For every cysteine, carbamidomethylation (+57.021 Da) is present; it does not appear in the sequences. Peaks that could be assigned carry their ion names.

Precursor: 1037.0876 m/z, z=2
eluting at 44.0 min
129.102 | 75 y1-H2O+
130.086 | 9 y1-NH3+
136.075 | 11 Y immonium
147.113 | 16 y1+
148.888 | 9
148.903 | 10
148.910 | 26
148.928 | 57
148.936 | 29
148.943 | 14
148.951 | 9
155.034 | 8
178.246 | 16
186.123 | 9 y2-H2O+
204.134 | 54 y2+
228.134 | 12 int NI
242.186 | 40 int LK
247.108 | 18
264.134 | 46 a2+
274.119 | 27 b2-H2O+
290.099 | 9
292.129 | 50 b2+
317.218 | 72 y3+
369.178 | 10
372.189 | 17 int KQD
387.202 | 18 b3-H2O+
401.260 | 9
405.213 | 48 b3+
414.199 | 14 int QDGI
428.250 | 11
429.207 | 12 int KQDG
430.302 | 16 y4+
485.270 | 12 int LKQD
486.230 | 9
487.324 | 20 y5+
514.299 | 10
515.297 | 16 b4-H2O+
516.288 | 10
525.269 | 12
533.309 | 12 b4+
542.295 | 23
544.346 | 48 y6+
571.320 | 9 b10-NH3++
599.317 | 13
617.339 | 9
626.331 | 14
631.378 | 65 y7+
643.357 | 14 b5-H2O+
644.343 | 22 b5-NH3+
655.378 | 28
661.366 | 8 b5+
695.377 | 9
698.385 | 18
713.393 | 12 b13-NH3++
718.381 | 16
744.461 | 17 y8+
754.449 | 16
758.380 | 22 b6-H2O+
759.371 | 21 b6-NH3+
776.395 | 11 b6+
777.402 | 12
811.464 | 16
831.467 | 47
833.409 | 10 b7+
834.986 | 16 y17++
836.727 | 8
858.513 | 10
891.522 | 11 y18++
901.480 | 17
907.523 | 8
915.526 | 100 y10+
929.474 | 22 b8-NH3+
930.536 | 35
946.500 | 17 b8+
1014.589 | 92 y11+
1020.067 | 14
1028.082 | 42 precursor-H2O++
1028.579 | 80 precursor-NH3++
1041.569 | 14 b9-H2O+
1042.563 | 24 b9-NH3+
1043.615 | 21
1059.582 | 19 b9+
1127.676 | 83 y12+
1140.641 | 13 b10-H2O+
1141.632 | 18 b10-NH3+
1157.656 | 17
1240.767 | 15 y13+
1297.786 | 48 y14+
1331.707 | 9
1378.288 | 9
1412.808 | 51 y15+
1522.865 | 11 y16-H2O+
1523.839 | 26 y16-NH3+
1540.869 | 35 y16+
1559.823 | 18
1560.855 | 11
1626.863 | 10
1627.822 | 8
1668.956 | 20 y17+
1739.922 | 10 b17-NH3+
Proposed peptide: QYLKQDGIIVGNISGGILGK (confident)
Formula: C93H157N25O28
Precursor error: -1.1 ppm
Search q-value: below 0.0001
Order taken from the database: Q1-Y2, G11-N12

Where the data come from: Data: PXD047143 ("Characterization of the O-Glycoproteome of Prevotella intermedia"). The origin of the sample is Prevotella intermedia ATCC 25611 = DSM 20706. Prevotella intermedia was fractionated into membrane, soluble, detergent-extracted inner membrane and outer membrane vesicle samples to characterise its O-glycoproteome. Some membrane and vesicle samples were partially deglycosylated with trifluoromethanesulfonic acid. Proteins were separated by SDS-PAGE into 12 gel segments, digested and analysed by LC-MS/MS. Sample conditions: strain: ATCC 25611. The digesting enzyme was trypsin. Analysis was carried out on Orbitrap Fusion Lumos.